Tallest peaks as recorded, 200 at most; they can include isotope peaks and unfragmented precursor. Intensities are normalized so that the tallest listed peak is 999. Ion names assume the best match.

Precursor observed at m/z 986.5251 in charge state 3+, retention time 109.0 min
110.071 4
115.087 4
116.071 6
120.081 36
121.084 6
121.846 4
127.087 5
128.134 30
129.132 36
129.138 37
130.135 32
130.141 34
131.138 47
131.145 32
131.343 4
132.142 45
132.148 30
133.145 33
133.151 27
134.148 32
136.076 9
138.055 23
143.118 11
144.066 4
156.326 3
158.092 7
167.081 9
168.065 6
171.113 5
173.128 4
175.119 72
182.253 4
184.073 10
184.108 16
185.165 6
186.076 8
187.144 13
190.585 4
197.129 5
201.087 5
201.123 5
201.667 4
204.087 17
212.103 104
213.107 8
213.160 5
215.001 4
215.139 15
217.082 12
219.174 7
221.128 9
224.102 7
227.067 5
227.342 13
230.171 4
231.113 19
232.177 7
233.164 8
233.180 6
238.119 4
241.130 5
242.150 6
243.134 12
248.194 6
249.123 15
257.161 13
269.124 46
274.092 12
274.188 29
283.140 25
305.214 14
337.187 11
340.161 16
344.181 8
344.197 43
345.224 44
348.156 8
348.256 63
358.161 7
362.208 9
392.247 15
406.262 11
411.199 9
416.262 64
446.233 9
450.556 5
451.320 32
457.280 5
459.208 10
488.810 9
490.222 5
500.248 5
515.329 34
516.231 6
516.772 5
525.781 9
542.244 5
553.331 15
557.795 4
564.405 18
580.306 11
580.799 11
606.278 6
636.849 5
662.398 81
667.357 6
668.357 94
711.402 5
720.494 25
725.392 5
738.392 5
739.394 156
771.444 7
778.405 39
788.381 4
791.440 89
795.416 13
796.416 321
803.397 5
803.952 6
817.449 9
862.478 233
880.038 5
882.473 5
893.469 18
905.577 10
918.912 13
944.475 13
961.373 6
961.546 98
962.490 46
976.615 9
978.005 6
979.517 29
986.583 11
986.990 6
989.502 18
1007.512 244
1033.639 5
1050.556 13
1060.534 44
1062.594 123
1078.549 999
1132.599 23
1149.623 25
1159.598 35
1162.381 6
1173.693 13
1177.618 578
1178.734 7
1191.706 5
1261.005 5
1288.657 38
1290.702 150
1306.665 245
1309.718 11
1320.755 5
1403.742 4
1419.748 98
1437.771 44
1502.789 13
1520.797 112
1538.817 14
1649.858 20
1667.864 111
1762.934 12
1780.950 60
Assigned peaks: 175.119 (y1), 274.188 (y2), 345.224 (y3), 416.262 (y4), 515.329 (y5), 662.398 (y6), 791.440 (y7), 862.478 (y8), 961.546 (y9), 1062.594 (y10), 1306.665 (y12), 1419.748 (y13), 1520.797 (y14), 1667.864 (y15), 406.262 (b1), 553.331 (b2), 668.357 (b3), 739.394 (b4), 796.416 (b5), 893.469 (b6), 1007.512 (b7), 1078.549 (b8), 1177.618 (b9), 1290.702 (b10), 1437.771 (b11), 1538.817 (b12), 1780.950 (b14), 158.092 (y1-NH3), 257.161 (y2-NH3), 580.306 (y11-H2O^2), 580.799 (y11-NH3^2), 1288.657 (y12-H2O), 1502.789 (y14-H2O), 1649.858 (y15-H2O), 778.405 (b5-H2O), 989.502 (b7-H2O), 1060.534 (b8-H2O), 1159.598 (b9-H2O), 1762.934 (b14-H2O), 711.402 (a4), 979.517 (a7), 1050.556 (a8), 1149.623 (a9), 143.118 (internal AV-CO), 171.113 (internal AV), 173.128 (internal TV-CO), 184.108 (internal PN-CO), 185.165 (internal VI-CO), 187.144 (internal TL-CO), 197.129 (internal TL-H2O), 201.087 (internal AE), 201.123 (internal TV), 212.103 (internal PN), 213.160 (internal VI), 215.139 (internal TL), 217.082 (internal DT), 221.128 (internal FT-CO), 231.113 (internal FT-H2O), 242.150 (internal VAA), 243.134 (internal LE), 249.123 (internal FT), 269.124 (internal GPN), 283.140 (internal PNA), 340.161 (internal AGPN), 344.181 (internal TLE), 344.197 (internal IFT-H2O), 348.156 (internal AEF), 358.161 (internal LED), 362.208 (internal IFT), 459.208 (internal TLED), 120.081 (imm. F), 305.214 (whole tag), 128.134 (tag reporter), 129.132 (tag reporter), 129.138 (tag reporter), 130.135 (tag reporter), 130.141 (tag reporter), 131.138 (tag reporter), 131.145 (tag reporter), 132.142 (tag reporter), 132.148 (tag reporter), 133.145 (tag reporter), 133.151 (tag reporter), 134.148 (tag reporter), 121.084 (imm. F iso1), 213.107 (internal PN iso1)
Candidates, best first:
  (tmtpro)-TFDAGPNAVIFTLEDTVAEFVAAVR: near certain
Modified residues: a TMTpro tag on the N-terminus; Neutral mass: 2956.553 Da; Termini: one end was not made by the enzyme; Order not fixed by the main ion series: none

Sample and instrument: This sample is of Rattus norvegicus origin. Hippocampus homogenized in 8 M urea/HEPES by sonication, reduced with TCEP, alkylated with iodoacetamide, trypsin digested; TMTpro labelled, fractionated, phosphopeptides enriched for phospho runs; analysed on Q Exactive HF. The peptides result from digestion with trypsin. The mass spectrometer used for acquisition was Q Exactive HF.